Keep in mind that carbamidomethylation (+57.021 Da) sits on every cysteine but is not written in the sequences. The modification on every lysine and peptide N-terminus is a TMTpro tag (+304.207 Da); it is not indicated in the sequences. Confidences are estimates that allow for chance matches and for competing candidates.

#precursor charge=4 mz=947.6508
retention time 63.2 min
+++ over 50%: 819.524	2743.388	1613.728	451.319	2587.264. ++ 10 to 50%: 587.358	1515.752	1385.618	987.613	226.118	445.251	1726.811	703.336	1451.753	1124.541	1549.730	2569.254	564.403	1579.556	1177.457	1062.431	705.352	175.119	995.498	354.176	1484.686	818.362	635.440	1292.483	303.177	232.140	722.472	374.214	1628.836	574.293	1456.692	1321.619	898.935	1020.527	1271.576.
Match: RGS[Phospho]PGGVEM[Oxidation]NVELPQQEGDDDDDEDEEAAAGR
Match confidence: 0.99
Molecular formula: C141[13C]7H233N42[15N]2O68PS
Monoisotopic mass: 3786.5761 Da
Error: -0.5 ppm
Explained intensity: 59%
Bond coverage: 19 of 31
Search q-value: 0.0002
Protein: BLOC-1-related complex subunit 6 (Borcs6, Q9D6W8)
Species: Mus musculus
Fragment assignments: y1+ 175.119, internal-PQ 226.118, y2+ 232.140, y3+ 303.177, internal-PQQ 354.176, y4+ 374.214, y5+ 445.251, y6+ 574.293, b3-H3PO4+ 587.358, y7+ 703.336, y8+ 818.362, b7+ 995.498, y10+ 1062.431, b8+ 1124.541, y11+ 1177.457, b9+ 1271.576, y12+ 1292.483, b10-CH4SO+ 1321.619, b10+ 1385.618, a11+ 1456.692, b11+ 1484.686, b12-H3PO4+ 1515.752, b12-CH4SO+ 1549.730, y15+ 1579.556, b12+ 1613.728, b13-H3PO4+ 1628.836, b13+ 1726.811

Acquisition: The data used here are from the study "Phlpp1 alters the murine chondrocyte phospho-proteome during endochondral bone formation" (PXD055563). The sample was taken from Mus musculus. The sample was digested using trypsin. Note that the instrument was Orbitrap Fusion Lumos.